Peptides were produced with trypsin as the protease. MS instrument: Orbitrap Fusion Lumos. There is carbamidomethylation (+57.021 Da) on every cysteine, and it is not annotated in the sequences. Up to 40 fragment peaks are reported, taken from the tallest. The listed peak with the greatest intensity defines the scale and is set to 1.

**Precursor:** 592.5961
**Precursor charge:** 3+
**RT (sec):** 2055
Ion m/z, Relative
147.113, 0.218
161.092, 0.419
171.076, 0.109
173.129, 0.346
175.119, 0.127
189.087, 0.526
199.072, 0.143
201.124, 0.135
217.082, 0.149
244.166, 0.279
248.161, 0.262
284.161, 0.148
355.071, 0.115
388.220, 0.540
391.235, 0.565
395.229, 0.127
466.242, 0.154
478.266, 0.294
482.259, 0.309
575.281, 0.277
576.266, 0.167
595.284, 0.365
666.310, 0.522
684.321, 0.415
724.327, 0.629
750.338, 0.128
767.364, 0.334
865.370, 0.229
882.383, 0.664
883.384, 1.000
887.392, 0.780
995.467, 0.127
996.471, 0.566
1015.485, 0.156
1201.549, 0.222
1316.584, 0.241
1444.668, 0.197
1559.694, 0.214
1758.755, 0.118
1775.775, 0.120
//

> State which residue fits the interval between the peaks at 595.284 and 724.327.
The observed gap, 129.043, agrees with the residue mass of glutamate (E), 129.043.

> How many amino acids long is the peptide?
14 residues long.

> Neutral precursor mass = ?
1774.766 Da, i.e. (m/z − 1.00728) × 3.

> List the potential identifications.
  DTDKDGEKYEEQYR, 99%

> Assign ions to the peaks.
y1 175.119
a2 189.087
b2-H2O 199.072
b2 217.082
y3 466.242
y4 595.284
y5 724.327
y6 887.392
y7 1015.485
y9 1201.549
y10 1316.584
y11 1444.668
y12 1559.694
p 1775.775

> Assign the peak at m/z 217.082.
That's b2 at m/z 217.082, in other words the first 2 residues (DT), charge 1+.

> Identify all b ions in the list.
b2.